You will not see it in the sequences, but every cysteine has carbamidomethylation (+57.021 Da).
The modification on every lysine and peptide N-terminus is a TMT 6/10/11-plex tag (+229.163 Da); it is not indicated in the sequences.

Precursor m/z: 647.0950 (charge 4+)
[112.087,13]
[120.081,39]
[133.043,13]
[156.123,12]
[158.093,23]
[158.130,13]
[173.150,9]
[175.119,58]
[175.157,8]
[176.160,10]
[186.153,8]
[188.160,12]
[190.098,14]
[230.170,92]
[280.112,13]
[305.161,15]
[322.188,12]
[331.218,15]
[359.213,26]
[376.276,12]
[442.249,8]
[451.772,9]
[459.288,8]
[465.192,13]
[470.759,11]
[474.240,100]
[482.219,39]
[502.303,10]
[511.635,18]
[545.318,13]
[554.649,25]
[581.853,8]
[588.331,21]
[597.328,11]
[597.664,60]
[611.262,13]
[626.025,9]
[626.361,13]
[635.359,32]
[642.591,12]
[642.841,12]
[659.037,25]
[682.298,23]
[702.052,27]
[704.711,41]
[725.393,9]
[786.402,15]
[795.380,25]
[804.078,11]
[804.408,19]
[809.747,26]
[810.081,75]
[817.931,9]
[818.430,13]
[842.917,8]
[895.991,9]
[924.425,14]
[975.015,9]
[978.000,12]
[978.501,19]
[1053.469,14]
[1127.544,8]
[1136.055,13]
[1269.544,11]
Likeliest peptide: EDAKGKSEEELAECFR
P(correct): 99%
Chemical formula: C102[13C]12H184N25[15N]3O37S
Calculated mass: 2584.3412 Da
Precursor mass error: +3.8 ppm
Explained intensity: 64%
Source protein: Troponin C, skeletal muscle (Tnnc2, P20801)
Organism: Mus musculus
Measured neutral mass: 2584.351 Da
Identified fragments:
112.087: imm(R-NH3)
120.081: imm(F)
133.043: imm(C(cam))
158.093: y1-NH3
175.119: y1
230.170: cleaved tag
305.161: y2-NH3
322.188: y2
331.218: a1
359.213: b1
451.772: b4²⁺
465.192: y3-NH3
474.240: b2
482.219: y3
511.635: b8³⁺
554.649: b9³⁺
597.664: b10³⁺
611.262: y4
635.359: b11³⁺
642.591: prec-H2O⁴⁺
642.841: prec-NH3⁴⁺
659.037: b12³⁺
682.298: y5
702.052: b13³⁺
704.711: y14³⁺
795.380: y6
895.991: b10²⁺
924.425: y7
1053.469: y8
1269.544: y10

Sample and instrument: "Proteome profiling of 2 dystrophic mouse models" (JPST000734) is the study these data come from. The biological source of the sample is Mus musculus. Conditions of this sample: strain: C57BL/6 background; material: tibialis anterior muscle; health: mixed: healthy and Duchenne muscular dystrophy models; multiplexed genotypes: wild type, mdx, mdx52 (3 mice each); fraction: IEF fraction 43. Proteins were subjected to digestion with trypsin. MS instrument: Q Exactive | fragmentation: HCD.